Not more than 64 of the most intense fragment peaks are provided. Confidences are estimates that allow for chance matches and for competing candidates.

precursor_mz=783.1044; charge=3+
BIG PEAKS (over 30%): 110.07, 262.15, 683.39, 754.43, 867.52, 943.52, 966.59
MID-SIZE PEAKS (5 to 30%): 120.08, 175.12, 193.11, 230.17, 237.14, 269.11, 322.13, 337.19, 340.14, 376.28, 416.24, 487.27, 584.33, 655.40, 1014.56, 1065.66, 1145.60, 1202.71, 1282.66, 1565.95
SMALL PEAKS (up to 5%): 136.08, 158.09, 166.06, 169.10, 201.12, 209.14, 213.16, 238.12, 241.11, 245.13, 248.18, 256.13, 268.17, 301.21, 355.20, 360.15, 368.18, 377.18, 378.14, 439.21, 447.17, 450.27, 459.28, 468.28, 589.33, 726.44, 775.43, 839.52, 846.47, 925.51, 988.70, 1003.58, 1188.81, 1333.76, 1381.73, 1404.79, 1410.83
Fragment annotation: 175.12 = y1 +R, 262.15 = y2 +S, 377.18 = y3 +D, 589.33 = y5 +LV, 775.43 = y7 +SV, 846.47 = y8 +A, 943.52 = y9 +P, 1014.56 = y10 +A, 1145.60 = y11 +M, 1282.66 = y12 +H, 1381.73 = y13 +V, 301.21 = b1 +[+229.1629]-A, 416.24 = b2 +D, 487.27 = b3 +A, 584.33 = b4 +P, 683.39 = b5 +V, 754.43 = b6 +A, 867.52 = b7 +L, 966.59 = b8 +V, 1065.66 = b9 +V, 1202.71 = b10 +H, 1333.76 = b11 +M, 1404.79 = b12 +A, 158.09 = y1-NH3, 245.13 = y2-NH3, 360.15 = y3-NH3, 925.51 = y9-H2O, 459.28 = a3, 655.40 = a5, 726.44 = a6, 839.52 = a7, 169.10 = internal-AP, 209.14 = internal-VH-CO, 213.16 = internal-LV, 237.14 = internal-VH, 238.12 = internal-PAS-H2O, 241.11 = internal-HM-CO, 256.13 = internal-PAS, 268.17 = internal-APV, 269.11 = internal-HM, 340.14 = internal-HMA, 355.20 = internal-PASV, 368.18 = internal-VHM, 439.21 = internal-VHMA, 468.28 = internal-PASVL, 110.07 = H immonium, 230.17 = whole tag
Proposed sequence: [+229.1629]-ADAPVALVVHMAPASVLVDSR
Estimated confidence: 0.99
Modifications: a TMT 6/10/11-plex tag on the N-terminus; Molecular formula: C101[13C]4H176N27[15N]O30S; Calculated monoisotopic mass: 2346.2932 Da; Precursor mass error: -0.8 ppm; Bond coverage: 18 of 20; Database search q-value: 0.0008; From protein: Zinc phosphodiesterase ELAC protein 2 (ELAC2, Q9BQ52); Protein positions: 333-353; Organism: Homo sapiens; Observed mass: 2346.291 Da; Residues whose order the peaks leave open: S15-V16, L17-V18

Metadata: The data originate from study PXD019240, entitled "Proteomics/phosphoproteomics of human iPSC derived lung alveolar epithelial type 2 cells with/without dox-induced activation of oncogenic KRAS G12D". Taxon: Homo sapiens. Sample conditions: strain: iPSC line with NKX2-1 GFP and SFTPC tdTomato reporters; material: iPSC-derived alveolar epithelial type 2 cells; genotype: doxycycline-inducible KRAS G12D in AAVS1; extract: whole proteome; tmt mix: doxycycline vs vehicle. Cleavage enzyme: trypsin. MS/MS acquired on Q Exactive HF-X. These are deconvoluted peaks, so an ion of higher charge, the precursor included, can appear at its 1+ m/z.